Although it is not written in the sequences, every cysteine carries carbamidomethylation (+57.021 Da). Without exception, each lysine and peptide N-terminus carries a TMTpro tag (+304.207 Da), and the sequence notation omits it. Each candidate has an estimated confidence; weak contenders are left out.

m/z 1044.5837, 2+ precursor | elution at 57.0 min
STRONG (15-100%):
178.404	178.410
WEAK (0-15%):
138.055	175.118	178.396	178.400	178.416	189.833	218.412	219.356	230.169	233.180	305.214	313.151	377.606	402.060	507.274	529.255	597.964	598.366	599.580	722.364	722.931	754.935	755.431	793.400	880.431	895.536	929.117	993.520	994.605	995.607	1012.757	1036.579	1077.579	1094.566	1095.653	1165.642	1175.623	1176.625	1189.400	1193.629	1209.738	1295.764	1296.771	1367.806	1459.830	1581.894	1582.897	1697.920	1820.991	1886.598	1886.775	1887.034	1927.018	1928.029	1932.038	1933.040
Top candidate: SDSQASLTVPLSPQVVR (0.99)
Calculated monoisotopic mass: 2087.1547 Da; Cleavages seen: 9 of 16; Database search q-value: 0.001; Protein: Guanine nucleotide exchange protein SMCR8 (SMCR8, Q8TEV9); Position in protein: 487-503; Species: Homo sapiens; Measured neutral mass: 2087.153 Da; Order taken from the database: S1-D2, S3-Q4, P10-S12, P13-V16
Marked peaks: 175.118 y1, 305.214 intact tag, 507.274 b2, 598.366 y5, 722.364 b4, 793.400 b5, 880.431 b6, 895.536 y8, 993.520 b7, 994.605 y9, 1094.566 b8, 1095.653 y10, 1165.642 a9, 1175.623 b9-H2O, 1193.629 b9, 1295.764 y12, 1296.771 y12 iso1, 1581.894 y15

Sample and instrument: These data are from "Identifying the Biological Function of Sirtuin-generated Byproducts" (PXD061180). Taxonomy: Homo sapiens. The sample: strain: HCT116; material: cell lysate; extract: soluble fraction after 48-58 °C heat gradient; multiplexed treatments: water control, O-acetyl-ADP-ribose, ADP-ribose, nicotinamide, NAD, AMP (1 mM each). Peptides were produced with trypsin as the protease. Instrument = Orbitrap Fusion Lumos; fragmentation = HCD.